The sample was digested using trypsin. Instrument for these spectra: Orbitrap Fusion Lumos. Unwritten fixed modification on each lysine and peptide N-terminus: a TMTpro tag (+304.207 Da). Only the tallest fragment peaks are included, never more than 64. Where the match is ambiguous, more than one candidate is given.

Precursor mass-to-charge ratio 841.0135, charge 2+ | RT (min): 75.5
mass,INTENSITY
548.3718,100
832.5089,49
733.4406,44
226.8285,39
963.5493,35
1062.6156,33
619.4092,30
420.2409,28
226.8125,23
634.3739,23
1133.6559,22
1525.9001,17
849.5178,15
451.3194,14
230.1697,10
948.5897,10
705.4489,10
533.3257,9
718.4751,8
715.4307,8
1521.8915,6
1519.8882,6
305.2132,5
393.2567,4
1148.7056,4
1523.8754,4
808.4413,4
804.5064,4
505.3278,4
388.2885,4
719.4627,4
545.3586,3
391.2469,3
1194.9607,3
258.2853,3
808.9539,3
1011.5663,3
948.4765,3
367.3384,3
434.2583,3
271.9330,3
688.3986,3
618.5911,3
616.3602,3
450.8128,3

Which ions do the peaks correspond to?
* 451.3194 = y1
* 548.3718 = y2
* 619.4092 = y3
* 718.4751 = y4
* 849.5178 = y5
* 948.5897 = y6
* 1148.7056 = y8
* 420.2409 = b1
* 533.3257 = b2
* 634.3739 = b3
* 733.4406 = b4
* 832.5089 = b5
* 963.5493 = b6
* 1062.6156 = b7
* 1133.6559 = b8
* 616.3602 = b3-H2O
* 715.4307 = b4-H2O
* 505.3278 = a2
* 705.4489 = a4
* 305.2132 = intact tag

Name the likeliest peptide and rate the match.
DITVVMVAPK (confidence 99%)